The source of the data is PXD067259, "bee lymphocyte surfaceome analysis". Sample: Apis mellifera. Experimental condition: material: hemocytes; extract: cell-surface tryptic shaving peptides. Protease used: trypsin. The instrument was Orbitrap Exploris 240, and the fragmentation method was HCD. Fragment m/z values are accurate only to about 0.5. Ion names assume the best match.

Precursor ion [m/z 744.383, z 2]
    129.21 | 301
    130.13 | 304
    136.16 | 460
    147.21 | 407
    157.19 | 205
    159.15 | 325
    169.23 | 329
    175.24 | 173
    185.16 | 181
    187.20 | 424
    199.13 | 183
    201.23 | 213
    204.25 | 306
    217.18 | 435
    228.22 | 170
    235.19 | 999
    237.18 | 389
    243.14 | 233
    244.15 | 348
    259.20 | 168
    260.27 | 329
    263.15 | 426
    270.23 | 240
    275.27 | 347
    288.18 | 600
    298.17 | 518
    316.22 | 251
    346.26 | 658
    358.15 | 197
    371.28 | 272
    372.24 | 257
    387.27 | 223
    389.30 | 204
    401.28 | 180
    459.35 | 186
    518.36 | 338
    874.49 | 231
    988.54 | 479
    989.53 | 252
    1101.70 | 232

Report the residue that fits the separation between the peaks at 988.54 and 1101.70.
The peaks are 113.16 apart, matching leucine or isoleucine (L/I) with residue mass 113.08.

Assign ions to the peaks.
m/z 147.21: y1 +K
m/z 260.27: y2 +I
m/z 389.30: y3 +E
m/z 518.36: y4 +E
m/z 874.49: y7 +ENI
m/z 988.54: y8 +N
m/z 1101.70: y9 +L
m/z 187.20: b2 +VS
m/z 316.22: b3 +E
m/z 387.27: b4 +A
m/z 129.21: y1-H2O
m/z 130.13: y1-NH3
m/z 243.14: y2-NH3
m/z 371.28: y3-H2O
m/z 169.23: b2-H2O
m/z 298.17: b3-H2O
m/z 159.15: a2
m/z 288.18: a3
m/z 989.53: y8 iso1

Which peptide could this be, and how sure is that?
VSEALNENIEEIK
Match confidence: confident, 99%

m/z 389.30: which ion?
m/z 389.30 = y3; the last 3 residues (EIK), charge 1+.

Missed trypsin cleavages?
No site was missed.

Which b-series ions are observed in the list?
b2, b3 and b4.

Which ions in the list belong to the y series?
y1, y2, y3, y4, y7, y8 and y9.